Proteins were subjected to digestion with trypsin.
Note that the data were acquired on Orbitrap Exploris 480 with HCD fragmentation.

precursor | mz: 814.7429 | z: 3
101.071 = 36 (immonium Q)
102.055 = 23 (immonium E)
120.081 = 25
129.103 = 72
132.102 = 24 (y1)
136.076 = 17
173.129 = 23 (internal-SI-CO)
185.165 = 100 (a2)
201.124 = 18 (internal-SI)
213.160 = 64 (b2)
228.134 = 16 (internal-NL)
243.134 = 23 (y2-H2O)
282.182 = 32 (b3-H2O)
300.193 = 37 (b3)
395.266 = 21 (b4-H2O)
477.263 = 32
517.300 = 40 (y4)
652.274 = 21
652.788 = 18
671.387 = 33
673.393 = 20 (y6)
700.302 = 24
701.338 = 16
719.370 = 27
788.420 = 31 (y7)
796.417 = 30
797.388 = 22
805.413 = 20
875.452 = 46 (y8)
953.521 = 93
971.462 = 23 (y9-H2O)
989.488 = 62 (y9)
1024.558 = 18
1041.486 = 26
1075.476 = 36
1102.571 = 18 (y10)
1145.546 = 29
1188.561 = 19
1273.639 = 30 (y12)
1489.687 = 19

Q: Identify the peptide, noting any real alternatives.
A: LVSIAGEDQQQGNLNSDGVKQEL
Posterior probability: 0.99